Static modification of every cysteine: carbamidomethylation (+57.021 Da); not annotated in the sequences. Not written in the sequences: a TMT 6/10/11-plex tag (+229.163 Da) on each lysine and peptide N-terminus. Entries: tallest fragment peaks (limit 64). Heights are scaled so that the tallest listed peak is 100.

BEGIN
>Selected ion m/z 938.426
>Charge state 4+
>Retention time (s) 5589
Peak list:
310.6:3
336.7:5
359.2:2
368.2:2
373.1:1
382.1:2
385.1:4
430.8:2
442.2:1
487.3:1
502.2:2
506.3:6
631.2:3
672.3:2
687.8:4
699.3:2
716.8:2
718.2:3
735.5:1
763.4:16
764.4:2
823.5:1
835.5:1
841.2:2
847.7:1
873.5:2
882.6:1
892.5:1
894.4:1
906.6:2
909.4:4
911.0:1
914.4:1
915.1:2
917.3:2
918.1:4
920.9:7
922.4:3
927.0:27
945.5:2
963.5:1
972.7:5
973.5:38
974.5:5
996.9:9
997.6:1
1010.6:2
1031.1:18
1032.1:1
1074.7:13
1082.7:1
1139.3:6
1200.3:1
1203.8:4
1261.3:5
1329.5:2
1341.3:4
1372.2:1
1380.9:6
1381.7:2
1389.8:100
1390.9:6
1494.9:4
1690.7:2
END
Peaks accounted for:
- b2, 506.3
- y18^3, 687.8
- b4, 763.4
- b4 iso1, 764.4
- y16^2, 918.1
- y24^3, 927.0
- b6, 973.5
- b6 iso1, 974.5
- y26^3, 996.9
- b24^3, 1010.6
- y18^2, 1031.1
- y19^2, 1074.7
- y20^2, 1139.3
- y21^2, 1203.8
- y22^2, 1261.3
- y23^2, 1341.3
- y24-H2O^2, 1380.9
- y24^2, 1389.8
- y26^2, 1494.9
Peptide: EM[+15.9949]PCPLPCDEESPEAELHNHGIQINSCSVR
Confidence: 99%
PTMs: oxidation on M2; Formula: C151[13C]4H245N44[15N]O55S4; Calculated monoisotopic mass: 3749.6745 Da; Backbone bonds with an ion: 11 of 29; From protein: Nuclear autoantigen Sp-100 (SP100, P23497); Location: 263-292; Stretches of unproven order: E1-M2, P3-C4, P5-L6, P13-E14, A15-I24, N25-R30

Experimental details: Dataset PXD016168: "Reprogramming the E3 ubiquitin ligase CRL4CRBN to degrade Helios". The sample was taken from Homo sapiens. Conditions of this sample: run type: fraction series; strain: Jurkat; material: cells; health: T-cell acute lymphoblastic leukemia cell line; time: 4 hours; tmt channels: vehicle (DMSO) x3, ALV1 1 µM, ALV2 1 µM; fraction: 24. The proteins were cleaved with trypsin. Precursors were fragmented using CID; instrument: Orbitrap Fusion Lumos. Low-resolution MS/MS; allow 0.5 m/z on fragment masses.